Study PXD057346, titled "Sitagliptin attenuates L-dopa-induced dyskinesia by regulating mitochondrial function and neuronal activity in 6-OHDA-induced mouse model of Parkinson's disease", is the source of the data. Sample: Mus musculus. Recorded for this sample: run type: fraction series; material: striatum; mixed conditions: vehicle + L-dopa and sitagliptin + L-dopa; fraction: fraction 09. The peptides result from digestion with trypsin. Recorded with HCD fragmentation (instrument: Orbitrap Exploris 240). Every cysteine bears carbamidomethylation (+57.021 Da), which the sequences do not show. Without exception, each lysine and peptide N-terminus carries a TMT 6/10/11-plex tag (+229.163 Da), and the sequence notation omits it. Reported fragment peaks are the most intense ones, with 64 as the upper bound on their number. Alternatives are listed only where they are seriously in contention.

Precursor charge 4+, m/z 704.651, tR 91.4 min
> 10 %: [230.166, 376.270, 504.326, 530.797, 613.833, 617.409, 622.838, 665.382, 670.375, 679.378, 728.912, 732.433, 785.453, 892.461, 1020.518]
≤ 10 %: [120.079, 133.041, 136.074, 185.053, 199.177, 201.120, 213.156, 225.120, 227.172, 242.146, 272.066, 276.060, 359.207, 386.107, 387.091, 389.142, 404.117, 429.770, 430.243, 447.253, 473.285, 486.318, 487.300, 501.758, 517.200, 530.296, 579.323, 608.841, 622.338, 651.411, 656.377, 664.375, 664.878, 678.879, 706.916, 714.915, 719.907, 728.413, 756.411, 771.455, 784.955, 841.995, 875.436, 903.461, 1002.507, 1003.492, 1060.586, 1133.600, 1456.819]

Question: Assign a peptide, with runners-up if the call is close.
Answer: EAAKSDPSIVLLLQCDIQK (0.99)

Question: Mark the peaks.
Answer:
* 728.91 = b10^2+
* 530.80 = b6^2+
* 679.38 = b9^2+
* 622.84 = b8^2+
* 785.45 = b11^2+
* 504.33 = y2
* 376.27 = y1
* 613.83 = b8-18^2+
* 892.46 = y5
* 617.41 = y3
* 732.43 = y4
* 230.17 = whole tag
* 1020.52 = y6
* 670.38 = b9-18^2+
* 487.30 = y2-17
* 842.00 = b12^2+
* 1003.49 = y6-17
* 1060.59 = b6
* 276.06 = internal CD
* 242.15 = internal LQ
* 1133.60 = y7
* 199.18 = internal LL-28
* 227.17 = internal LL
* 133.04 = immonium C(cam)
* 501.76 = y6-18^2+
* 486.32 = y2-18
* 201.12 = internal SI
* 404.12 = internal QCD
* 429.77 = b4^2+
* 1002.51 = y6-18
* 579.32 = b7^2+
* 875.44 = y5-17
* 389.14 = internal CDI
* 473.29 = b5^2+
* 359.21 = b1
* 213.16 = internal IV
* 517.20 = internal LQCD
* 719.91 = b10-18^2+
* 430.24 = b2
* 1456.82 = b10

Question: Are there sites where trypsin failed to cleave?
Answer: Number missed: 1, directly after K4.